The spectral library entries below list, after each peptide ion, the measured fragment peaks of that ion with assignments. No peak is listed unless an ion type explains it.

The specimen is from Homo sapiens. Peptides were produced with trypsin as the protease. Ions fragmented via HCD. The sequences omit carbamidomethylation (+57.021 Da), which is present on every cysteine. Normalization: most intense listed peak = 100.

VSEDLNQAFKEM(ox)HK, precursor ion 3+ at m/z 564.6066
102.055 10 imm E
110.071 9 imm H
129.102 18 y1-H2O
147.113 9 y1
159.113 58 a2
187.107 56 b2
189.086 24 int SE-CO
217.082 29 int SE
245.076 9 int ED
284.171 21 y2
298.139 16 b3-H2O
332.107 45 int SED
431.211 9 y3
445.195 17 int SEDL
560.250 13 y4
574.789 17 y9++
631.327 23 y10++
688.354 20 y5
688.836 41 y11++
753.351 38 y12++
753.859 43 y12++ isotope
788.369 40 y13-NH3++
796.873 100 y13++
835.412 35 y6
906.452 33 y7
Est. probability: 99%

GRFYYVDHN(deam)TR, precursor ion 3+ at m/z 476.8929
110.071 80 imm H
136.075 88 imm Y
175.119 12 y1
264.630 35 y4++
276.166 100 y2
322.144 20 y5++
391.194 26 y3
470.892 18 precursor-H2O+++
524.262 48 b4
528.250 26 y4
643.283 20 y5
659.331 24 a5
687.325 65 b5
786.390 12 b6
901.422 49 b7
Est. probability: 99%

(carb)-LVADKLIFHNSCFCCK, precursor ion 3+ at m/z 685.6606
120.081 12 imm F
129.102 100 a1
130.086 5 y1-NH3
133.043 10 imm C(cam)
143.118 8 int VA-CO
147.113 8 y1
157.098 57 b1
171.113 5 int VA
244.130 11 int DK
252.109 4 int HN
256.166 22 b2
285.135 7 int FH
286.140 13 int VAD
289.133 6 y2-H2O
307.144 29 y2
315.166 8 int ADK
327.203 5 b3
357.214 6 int DKL
414.235 5 int VADK
428.251 21 int ADKL
467.174 21 y3
470.298 4 int DKLI
556.708 15 y8++
614.243 13 y4
630.242 11 y9++
678.273 4 y10-NH3++
683.409 8 b6
743.323 5 y11++
774.276 15 y5
807.373 8 y12++
861.306 32 y6
864.888 10 y13++
891.893 7 y14-NH3++
900.406 14 y14++
949.938 6 y15++
958.324 8 y7-NH3
975.350 37 y7
1095.379 4 y8-NH3
1112.411 30 y8
1241.463 5 y9-H2O
1259.479 34 y9
1372.562 14 y10
1485.642 6 y11
Est. probability: 99%